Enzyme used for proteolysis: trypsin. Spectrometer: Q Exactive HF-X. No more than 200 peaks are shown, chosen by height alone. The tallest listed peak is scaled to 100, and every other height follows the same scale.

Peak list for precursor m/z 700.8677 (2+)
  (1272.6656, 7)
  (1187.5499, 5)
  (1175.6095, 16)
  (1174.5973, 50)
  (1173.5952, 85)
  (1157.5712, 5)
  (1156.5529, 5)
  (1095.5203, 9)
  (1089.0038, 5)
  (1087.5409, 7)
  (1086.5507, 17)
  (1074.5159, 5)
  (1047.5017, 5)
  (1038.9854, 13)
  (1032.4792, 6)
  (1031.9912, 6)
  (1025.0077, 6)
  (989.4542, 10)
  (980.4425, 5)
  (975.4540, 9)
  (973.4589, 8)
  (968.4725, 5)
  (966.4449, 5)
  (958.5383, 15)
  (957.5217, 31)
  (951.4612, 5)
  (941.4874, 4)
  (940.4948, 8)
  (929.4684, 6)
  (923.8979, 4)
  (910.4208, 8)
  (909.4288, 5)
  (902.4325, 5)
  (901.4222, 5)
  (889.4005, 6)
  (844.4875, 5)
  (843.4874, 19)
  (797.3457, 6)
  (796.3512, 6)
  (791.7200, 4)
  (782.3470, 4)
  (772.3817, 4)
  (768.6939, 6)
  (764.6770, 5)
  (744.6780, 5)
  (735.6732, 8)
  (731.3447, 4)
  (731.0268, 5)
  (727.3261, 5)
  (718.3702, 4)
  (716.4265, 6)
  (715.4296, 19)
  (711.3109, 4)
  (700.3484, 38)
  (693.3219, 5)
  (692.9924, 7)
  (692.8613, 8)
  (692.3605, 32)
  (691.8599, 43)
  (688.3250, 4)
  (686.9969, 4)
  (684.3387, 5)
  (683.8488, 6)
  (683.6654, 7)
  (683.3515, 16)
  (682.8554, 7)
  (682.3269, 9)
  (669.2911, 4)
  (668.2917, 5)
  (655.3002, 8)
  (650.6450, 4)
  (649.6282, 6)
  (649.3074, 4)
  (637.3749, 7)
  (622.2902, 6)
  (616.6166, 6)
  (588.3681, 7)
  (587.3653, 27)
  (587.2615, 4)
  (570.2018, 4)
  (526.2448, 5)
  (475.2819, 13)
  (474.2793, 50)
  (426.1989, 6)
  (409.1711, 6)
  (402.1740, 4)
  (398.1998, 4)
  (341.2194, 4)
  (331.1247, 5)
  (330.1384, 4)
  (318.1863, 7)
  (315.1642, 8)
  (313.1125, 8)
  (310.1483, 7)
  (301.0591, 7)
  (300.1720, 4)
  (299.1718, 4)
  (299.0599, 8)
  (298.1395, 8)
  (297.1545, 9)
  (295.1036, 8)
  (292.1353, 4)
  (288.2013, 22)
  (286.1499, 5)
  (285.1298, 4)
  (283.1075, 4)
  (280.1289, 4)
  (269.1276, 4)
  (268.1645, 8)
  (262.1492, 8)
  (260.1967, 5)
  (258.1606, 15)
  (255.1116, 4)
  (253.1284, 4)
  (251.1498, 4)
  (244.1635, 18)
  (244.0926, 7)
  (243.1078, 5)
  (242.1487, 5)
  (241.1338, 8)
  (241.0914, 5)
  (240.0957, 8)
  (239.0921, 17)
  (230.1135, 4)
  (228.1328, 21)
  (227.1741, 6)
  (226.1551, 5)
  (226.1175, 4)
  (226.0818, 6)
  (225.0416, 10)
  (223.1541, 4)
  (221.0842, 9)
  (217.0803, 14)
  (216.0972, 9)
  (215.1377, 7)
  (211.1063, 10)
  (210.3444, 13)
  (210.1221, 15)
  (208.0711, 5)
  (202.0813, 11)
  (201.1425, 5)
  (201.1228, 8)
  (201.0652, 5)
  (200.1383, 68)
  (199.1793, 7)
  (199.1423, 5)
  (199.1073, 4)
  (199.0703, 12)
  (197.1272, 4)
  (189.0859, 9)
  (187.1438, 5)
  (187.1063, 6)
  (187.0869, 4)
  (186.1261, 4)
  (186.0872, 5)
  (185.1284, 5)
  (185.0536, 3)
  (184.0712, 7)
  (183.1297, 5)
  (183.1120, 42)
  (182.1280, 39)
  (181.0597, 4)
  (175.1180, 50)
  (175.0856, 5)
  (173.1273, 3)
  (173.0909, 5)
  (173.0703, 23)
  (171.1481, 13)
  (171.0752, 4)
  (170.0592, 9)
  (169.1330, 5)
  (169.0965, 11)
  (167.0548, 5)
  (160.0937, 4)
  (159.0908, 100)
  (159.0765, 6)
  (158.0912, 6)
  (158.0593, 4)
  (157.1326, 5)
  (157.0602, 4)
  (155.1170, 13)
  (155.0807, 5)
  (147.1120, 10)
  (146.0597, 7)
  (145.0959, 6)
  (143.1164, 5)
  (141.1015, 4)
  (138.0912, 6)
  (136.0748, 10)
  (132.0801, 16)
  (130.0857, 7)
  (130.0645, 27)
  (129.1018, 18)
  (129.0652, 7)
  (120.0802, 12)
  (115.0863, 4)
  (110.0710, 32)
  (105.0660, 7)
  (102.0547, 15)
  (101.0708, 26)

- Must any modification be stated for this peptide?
  Modifications to report: none.

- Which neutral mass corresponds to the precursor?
  Using (m/z − 1.00728) × 2, the mass is 1399.721 Da.

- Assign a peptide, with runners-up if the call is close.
  QVSENQQIWLR - 99%

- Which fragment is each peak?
  a1 = 101.0708, imm(E) = 102.0547, y1-NH3 = 158.0912, imm(W) = 159.0908, imm(W) M+1 = 160.0937, int VS-H2O = 169.0965, y1 = 175.1180, int VS = 187.1063, int SE-CO = 189.0859, int SE-H2O = 199.0703, a2 = 200.1383, a2 M+1 = 201.1425, b2-H2O = 210.1221, b2-NH3 = 211.1063, int EN-CO = 216.0972, int SE = 217.0803, int EN-H2O = 226.0818, b2 = 228.1328, int QI = 242.1487, int NQ = 243.1078, int EN = 244.0926, y2 = 288.2013, b3-H2O = 297.1545, b3-NH3 = 298.1395, int SEN-H2O = 313.1125, b3 = 315.1642, int SEN = 331.1247, b4-H2O = 426.1989, y3 = 474.2793, y3 M+1 = 475.2819, y4 = 587.3653, y4 M+1 = 588.3681, b6-H2O = 668.2917, b6-H2O M+1 = 669.2911, prec-H2O++ = 691.8599, prec-H2O++ M+1 = 692.3605, prec-H2O++ M+2 = 692.8613, b7-H2O = 796.3512, b7-NH3 = 797.3457, y6 = 843.4874, y6 M+1 = 844.4875, b8-H2O = 909.4288, b8-NH3 = 910.4208, y7-NH3 = 940.4948, y7 = 957.5217, b9-H2O = 1095.5203, y9 = 1173.5952, y9 M+1 = 1174.5973, y9 M+2 = 1175.6095, y10 = 1272.6656

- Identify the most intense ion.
  Assignment for m/z 159.0908: imm(W), i.e. the immonium ion of tryptophan.